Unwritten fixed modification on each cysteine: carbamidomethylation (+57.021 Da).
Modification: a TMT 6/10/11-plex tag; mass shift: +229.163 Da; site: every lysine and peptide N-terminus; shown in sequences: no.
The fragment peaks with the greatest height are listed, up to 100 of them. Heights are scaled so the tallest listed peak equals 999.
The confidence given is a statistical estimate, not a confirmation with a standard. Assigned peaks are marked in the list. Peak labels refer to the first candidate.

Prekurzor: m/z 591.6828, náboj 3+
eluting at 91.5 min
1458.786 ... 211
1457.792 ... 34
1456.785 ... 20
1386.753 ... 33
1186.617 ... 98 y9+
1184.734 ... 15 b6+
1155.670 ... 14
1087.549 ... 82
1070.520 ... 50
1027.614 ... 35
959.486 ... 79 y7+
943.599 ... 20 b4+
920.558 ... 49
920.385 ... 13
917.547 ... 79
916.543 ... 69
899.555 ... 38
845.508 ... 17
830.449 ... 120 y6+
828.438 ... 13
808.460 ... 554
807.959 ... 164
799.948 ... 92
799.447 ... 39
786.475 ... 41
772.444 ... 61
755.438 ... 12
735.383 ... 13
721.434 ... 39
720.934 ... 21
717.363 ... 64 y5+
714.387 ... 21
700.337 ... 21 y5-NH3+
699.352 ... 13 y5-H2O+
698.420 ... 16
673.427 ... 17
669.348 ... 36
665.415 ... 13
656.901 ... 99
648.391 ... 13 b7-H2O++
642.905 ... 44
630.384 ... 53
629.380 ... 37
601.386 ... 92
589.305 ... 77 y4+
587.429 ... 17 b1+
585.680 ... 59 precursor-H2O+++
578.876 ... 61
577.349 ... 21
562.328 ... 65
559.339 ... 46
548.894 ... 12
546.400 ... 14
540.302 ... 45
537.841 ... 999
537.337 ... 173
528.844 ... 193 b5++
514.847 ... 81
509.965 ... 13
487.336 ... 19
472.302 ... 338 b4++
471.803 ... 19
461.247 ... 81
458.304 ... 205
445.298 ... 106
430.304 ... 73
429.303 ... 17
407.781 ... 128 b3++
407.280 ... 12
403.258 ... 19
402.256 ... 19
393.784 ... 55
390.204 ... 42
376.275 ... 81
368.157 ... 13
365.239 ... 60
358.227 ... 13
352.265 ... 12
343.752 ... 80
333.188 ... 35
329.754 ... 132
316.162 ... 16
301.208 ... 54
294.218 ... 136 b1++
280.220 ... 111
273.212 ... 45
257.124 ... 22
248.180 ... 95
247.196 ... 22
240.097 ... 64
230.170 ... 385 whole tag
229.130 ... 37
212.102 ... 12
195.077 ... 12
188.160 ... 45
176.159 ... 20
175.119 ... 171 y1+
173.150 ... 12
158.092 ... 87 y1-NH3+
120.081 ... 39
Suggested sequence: KQVELQEERR
Est. probability: 0.85
Other candidates: KVQELQEERR (confidence 0.10)
The order of two neighbouring residues is in doubt.
Chemical formula: C70[13C]8H135N21[15N]2O23
Mass error: -2.5 ppm
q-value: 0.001
Source protein: Kinesin-like protein KIFC1 (KIFC1, Q9BW19)
Species: Homo sapiens
Precursor neutral mass: 1772.027 Da

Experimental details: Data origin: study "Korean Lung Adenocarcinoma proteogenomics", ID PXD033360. Origin (species): Homo sapiens. Recorded for this sample: material: lung tissue; clinical group: never-smoker lung adenocarcinoma without EGFR or ALK alteration; extract: tryptic peptides, high-pH reversed-phase fraction, global proteome; fraction: 8. Proteins were proteolysed with trypsin. Run on Q Exactive, fragmented with HCD.